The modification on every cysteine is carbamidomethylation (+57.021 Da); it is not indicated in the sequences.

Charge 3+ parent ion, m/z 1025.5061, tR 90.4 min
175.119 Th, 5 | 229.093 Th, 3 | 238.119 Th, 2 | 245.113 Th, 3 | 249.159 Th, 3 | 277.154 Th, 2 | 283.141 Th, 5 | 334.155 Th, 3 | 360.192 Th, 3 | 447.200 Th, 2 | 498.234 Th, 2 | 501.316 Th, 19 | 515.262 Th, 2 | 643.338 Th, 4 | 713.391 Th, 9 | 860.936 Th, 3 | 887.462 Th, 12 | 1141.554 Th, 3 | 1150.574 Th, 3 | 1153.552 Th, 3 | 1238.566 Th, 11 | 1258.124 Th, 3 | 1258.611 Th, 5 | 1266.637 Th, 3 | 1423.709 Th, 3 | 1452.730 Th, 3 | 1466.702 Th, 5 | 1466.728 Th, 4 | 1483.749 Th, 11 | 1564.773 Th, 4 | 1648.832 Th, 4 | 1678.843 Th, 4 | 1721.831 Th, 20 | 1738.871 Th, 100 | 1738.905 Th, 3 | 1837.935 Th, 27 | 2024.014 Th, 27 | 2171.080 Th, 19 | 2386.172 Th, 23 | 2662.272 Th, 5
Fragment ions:
  175.119 y1 +R
  501.316 y4 +LVN
  713.391 y6 +PD
  1483.749 y13
  1738.871 y16 +PSA
  1837.935 y17 +V
  2024.014 y18 +W
  2171.080 y19 +F
  2386.172 y21 +SQ
  1258.124 y22^2+ +E
  2662.272 y23 +F
  1466.728 y13-NH3
  1721.831 y16-NH3
  860.936 y16-H2O^2+
  1141.554 y20-NH3^2+
  229.093 int(NN)
  334.155 int(FW)
  447.200 int(ANNF)
Candidates, best first:
* IANNFESQFWVPSAPTASEERPDLVNR | probable
Modified residues: none; Elemental formula: C136H204N38O44; Matched intensity: 76%; Bonds covered: 11 of 26; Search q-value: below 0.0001

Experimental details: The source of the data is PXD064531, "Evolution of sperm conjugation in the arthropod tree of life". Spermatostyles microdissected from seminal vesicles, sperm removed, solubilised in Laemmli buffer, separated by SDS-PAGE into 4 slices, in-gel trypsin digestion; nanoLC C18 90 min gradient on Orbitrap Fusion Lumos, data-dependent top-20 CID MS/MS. Sample details: organism: Cuerna striata; material: spermatostyles (pooled from several males); extract: SDS-PAGE gel slice, in-gel tryptic digest; fraction: gel slice 2. Proteins were digested with trypsin. The experiment used Orbitrap Fusion Lumos as its mass spectrometer.